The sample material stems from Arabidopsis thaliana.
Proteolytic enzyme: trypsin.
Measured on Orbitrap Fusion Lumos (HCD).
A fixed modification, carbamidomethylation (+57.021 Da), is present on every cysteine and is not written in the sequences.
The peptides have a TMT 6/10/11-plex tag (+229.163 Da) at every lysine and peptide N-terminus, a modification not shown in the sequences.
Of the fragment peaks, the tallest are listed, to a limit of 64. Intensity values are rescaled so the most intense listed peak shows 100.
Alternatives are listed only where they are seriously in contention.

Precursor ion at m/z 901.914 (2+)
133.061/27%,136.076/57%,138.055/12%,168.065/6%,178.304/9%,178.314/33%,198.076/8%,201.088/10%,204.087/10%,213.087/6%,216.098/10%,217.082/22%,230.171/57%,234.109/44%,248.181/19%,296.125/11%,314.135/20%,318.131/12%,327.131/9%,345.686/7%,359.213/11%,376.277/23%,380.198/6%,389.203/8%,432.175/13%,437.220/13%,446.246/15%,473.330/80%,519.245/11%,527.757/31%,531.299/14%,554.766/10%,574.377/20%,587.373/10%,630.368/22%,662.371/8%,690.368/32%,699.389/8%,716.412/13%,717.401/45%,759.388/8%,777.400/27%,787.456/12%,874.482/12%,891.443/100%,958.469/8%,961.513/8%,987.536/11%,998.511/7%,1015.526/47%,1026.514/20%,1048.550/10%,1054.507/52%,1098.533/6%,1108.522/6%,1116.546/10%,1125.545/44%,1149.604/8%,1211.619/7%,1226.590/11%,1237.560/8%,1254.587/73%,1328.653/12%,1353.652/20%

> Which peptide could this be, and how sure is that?
ESPFSNYAEVSETN
Posterior probability: 90%

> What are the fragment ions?
133.061: y1+, 136.076: imm Y, 201.088: internal AE, 216.098: y2-H2O+, 217.082: y2-NH3+, 230.171: intact tag, 234.109: y2+, 318.131: internal SET, 359.213: b1+, 432.175: y4-H2O+, 446.246: b2+, 662.371: a4+, 690.368: b4+, 759.388: b5-H2O+, 777.400: b5+, 891.443: b6+, 1026.514: a7+, 1054.507: b7+, 1108.522: b8-NH3+, 1125.545: b8+, 1226.590: a9+, 1237.560: b9-NH3+, 1254.587: b9+, 1353.652: b10+